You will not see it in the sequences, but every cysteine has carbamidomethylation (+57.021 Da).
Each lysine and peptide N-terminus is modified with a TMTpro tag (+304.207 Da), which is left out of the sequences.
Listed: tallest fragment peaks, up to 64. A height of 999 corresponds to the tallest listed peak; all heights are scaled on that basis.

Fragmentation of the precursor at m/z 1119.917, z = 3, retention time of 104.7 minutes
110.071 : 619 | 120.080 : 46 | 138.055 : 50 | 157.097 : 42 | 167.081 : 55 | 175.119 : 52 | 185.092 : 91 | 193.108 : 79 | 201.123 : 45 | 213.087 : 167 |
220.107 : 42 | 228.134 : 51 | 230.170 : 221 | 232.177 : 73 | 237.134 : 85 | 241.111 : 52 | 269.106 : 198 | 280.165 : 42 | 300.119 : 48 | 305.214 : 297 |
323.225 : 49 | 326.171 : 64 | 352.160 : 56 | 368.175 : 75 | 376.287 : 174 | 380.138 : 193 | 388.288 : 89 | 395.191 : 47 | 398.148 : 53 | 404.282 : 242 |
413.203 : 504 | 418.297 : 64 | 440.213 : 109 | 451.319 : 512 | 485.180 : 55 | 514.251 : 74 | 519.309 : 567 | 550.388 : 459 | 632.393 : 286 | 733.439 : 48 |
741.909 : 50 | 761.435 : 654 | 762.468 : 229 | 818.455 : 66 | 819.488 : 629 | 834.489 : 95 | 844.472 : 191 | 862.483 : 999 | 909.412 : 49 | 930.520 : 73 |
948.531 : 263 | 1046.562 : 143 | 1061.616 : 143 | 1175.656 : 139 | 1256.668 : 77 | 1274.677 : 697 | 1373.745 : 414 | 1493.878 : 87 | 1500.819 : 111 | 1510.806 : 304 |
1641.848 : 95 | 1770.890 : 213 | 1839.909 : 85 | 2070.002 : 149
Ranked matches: {"VDLETPSLDVHMESPDINIEGPDVK": 0.99}
PTMs: only the fixed ones; Chemical formula: C134[13C]14H239N31[15N]4O50S; Matched intensity: 91%; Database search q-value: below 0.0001; Source protein: AHNAK nucleoprotein (Ahnak, E9Q616); Position in protein: 4727-4751; Neutral mass: 3356.729 Da; Order not fixed by the main ion series: P6-S7, L8-D9, P15-D16, P22-D23
Peaks accounted for: {"110.071": "immonium H", "157.097": "internal PS-CO", "167.081": "internal PS-H2O", "185.092": "internal PS", "201.123": "internal SL", "213.087": "internal PD", "228.134": "internal IN", "237.134": "internal VH", "241.111": "internal HM-CO", "269.106": "internal HM", "300.119": "internal SPD", "305.214": "cleaved tag", "326.171": "internal PDI", "352.160": "internal DVH", "368.175": "internal VHM", "376.287": "a1", "380.138": "internal HME-H2O", "398.148": "internal HME", "404.282": "b1", "413.203": "internal PSLD", "440.213": "internal PDIN", "451.319": "y1", "485.180": "internal HMES", "519.309": "b2", "550.388": "y2", "632.393": "b3", "733.439": "a4", "741.909": "y11-H2O²⁺", "761.435": "b4", "762.468": "y4", "819.488": "y5", "834.489": "a5", "844.472": "b5-H2O", "862.483": "b5", "930.520": "y6-H2O", "948.531": "y6", "1046.562": "b7", "1061.616": "y7", "1175.656": "y8", "1256.668": "b9-H2O", "1274.677": "b9", "1373.745": "b10", "1500.819": "y11", "1510.806": "b11", "1641.848": "b12", "1770.890": "b13", "1839.909": "b14-H2O", "2070.002": "b16"}

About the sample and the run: The sample was obtained from Mus musculus. Recorded for this sample: material: chondrocytes; extract: total protein (unenriched); fraction: 06. Peptides were generated by digestion with trypsin. Tandem mass spectra were obtained on Orbitrap Fusion Lumos.